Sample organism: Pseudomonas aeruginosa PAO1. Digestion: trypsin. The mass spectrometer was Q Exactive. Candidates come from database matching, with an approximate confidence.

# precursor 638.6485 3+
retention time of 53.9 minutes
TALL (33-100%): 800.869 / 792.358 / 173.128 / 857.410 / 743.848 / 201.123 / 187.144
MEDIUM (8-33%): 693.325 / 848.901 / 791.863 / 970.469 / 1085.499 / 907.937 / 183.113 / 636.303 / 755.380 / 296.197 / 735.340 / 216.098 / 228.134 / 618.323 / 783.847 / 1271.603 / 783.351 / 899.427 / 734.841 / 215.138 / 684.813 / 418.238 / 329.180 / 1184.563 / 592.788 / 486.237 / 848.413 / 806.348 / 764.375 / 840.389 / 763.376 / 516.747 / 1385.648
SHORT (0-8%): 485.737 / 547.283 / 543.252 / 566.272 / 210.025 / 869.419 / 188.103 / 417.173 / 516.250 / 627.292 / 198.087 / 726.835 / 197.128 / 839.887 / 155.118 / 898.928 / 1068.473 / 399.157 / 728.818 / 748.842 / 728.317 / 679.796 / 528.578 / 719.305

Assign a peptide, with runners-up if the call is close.
  VTINTNSVDTNHAERDK, probability 99%

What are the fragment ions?
y3 = 418.238; y4 = 547.283; y5 = 618.323; y6 = 755.380; y7 = 869.419; y8 = 970.469; y8++ = 485.737; y9 = 1085.499; y9++ = 543.252; y10 = 1184.563; y10++ = 592.788; y11 = 1271.603; y11++ = 636.303; y12 = 1385.648; y12++ = 693.325; y13++ = 743.848; y14++ = 800.869; y15++ = 857.410; y16++ = 907.937; b2 = 201.123; y9-NH3 = 1068.473; y11-H2O++ = 627.292; y12-NH3++ = 684.813; y13-H2O++ = 734.841; y13-NH3++ = 735.340; y14-H2O++ = 791.863; y14-NH3++ = 792.358; y15-H2O++ = 848.413; y15-NH3++ = 848.901; y16-H2O++ = 898.928; y16-NH3++ = 899.427; b2-H2O = 183.113; b3-H2O = 296.197; a2 = 173.128; internal-TI-CO = 187.144; internal-NT-CO = 188.103; internal-TI-H2O = 197.128; internal-NT-H2O = 198.087; internal-TI = 215.138; internal-NT = 216.098; internal-IN = 228.134; internal-TIN = 329.180; internal-NTNS = 417.173; y8++ isotope = 486.237

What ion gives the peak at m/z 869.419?
The annotation at m/z 869.419 is y7, which stands for the last 7 residues (NHAERDK), charge 1+.

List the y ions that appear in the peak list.
y3, y4, y5, y6, y7, y8, y9, y10, y11, y12, y13, y14, y15 and y16.

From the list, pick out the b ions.
b2.